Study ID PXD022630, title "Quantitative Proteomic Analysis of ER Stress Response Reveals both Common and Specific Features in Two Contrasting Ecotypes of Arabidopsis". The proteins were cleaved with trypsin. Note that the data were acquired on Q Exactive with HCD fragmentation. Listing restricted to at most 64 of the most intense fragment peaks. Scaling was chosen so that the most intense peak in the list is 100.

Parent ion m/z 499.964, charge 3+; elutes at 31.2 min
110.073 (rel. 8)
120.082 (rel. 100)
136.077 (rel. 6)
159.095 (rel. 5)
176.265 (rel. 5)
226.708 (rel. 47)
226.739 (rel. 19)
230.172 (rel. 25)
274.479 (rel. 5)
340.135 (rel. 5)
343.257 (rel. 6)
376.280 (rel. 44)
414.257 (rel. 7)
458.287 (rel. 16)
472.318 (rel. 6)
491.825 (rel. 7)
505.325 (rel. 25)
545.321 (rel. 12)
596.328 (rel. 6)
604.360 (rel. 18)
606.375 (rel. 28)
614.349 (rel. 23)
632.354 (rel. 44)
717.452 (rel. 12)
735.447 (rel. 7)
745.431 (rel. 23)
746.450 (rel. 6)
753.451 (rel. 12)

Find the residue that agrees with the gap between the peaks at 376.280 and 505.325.
With a residue mass of 129.043, glutamate (E) matches the gap of 129.045.

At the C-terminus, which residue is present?
Residue: lysine (K).

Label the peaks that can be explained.
120.082: immonium F
632.354: b4
376.280: y1
606.375: y3
505.325: y2
230.172: tag ion
745.431: b5
614.349: b4-18
604.360: a4
458.287: b2
545.321: b3
717.452: a5
753.451: y4
343.257: b1

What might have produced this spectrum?
[TMT6plex]-LN[Deamidated]SSIFTEK[TMT6plex]
Certainty: 99%

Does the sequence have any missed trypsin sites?
No site was missed.